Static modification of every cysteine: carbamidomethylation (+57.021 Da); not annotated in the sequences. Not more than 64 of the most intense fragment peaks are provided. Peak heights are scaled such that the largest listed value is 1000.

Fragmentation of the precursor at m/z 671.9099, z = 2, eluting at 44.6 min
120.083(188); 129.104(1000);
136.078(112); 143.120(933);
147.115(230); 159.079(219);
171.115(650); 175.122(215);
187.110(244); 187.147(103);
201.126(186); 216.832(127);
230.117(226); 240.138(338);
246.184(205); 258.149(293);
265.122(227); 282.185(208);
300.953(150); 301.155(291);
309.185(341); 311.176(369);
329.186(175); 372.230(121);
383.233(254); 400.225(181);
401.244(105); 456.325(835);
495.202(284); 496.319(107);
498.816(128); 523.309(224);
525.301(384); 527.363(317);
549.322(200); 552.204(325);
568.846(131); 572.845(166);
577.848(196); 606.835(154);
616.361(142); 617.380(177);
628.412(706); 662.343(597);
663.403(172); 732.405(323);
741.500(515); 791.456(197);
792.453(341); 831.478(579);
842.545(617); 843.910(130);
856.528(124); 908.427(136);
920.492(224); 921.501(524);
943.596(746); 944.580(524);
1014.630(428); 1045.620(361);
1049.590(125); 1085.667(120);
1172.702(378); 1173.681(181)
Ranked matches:
1. AVSAATTITAPIVK | 0.99
Formula: C60H107N15O19; Error: +13.8 ppm; Bond coverage: 11 of 13; Precursor neutral mass: 1341.805 Da
Matched peaks: y1-H2O 129.10; a2 143.12; y1 147.12; internal SA 159.08; b2 171.12; internal VS 187.11; internal SAA 230.12; b3-H2O 240.14; y2 246.18; b3 258.15; internal API 282.19; b4-H2O 311.18; b4 329.19; a5 372.23; internal ITAP 383.23; b5 400.23; y4 456.33; y10-H2O^2+ 498.82; y5 527.36; y12-H2O^2+ 577.85; y6 628.41; parent-NH3^2+ 663.40; y7 741.50; y8 842.55; y9 943.60; y10 1014.63; y11 1085.67; y12 1172.70
Apparently also in the isolation window: LSVTIVDSLNKR, 2+, precursor 672.91. Ions: y1 175.12; b2 201.13; b4 401.24; y5 617.38; y7 831.48; y9 1045.62

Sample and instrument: Sample details: material: bacterial cells; medium: meat simulation medium; time: exponential growth phase. Protease for the digest: trypsin. Acquisition details: instrument Q Exactive HF-X, fragmentation HCD.